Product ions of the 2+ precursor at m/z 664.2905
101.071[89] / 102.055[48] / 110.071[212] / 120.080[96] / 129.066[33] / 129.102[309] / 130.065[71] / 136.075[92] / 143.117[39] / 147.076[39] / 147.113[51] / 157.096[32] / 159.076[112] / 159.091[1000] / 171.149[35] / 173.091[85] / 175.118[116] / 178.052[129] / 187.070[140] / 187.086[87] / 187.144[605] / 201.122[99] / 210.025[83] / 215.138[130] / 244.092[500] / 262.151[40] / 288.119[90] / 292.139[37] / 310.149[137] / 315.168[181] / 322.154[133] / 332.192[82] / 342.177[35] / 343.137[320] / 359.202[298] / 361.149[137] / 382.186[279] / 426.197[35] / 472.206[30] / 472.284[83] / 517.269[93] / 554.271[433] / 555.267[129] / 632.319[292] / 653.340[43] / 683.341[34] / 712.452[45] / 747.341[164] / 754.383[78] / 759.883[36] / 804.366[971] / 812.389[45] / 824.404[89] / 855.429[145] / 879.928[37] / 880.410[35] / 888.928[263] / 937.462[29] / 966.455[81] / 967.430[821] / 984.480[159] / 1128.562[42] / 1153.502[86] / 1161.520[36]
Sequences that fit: {"SSWYGDC[+57.0215]LPSR": "99%"}
PTMs: carbamidomethylation on C7; Molecular formula: C57H82N16O19S; Precursor mass error: +0.1 ppm; Bond coverage: 9 of 10; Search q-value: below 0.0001; Source protein: Zn-dependent alcohol dehydrogenase class III (RAM_43205, A0A9R0P689); Taxon: Amycolatopsis mediterranei; Observed mass: 1326.566 Da; Order not shown by the fragments: none
Identified fragments: 136.08: imm Y, 147.08: a2, 159.09: imm W, 175.12: y1, 262.15: y2, 342.18: y3-NH3, 343.14: b3-H2O, 359.20: y3, 361.15: b3, 472.28: y4, 632.32: y5, 747.34: y6, 804.37: y7, 967.43: y8, 1153.50: y9

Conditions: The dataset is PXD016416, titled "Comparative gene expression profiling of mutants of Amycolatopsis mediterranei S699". The sample was obtained from Amycolatopsis mediterranei S699. Conditions of this sample: material: cells. The digest was prepared with trypsin. Instrument | Q Exactive.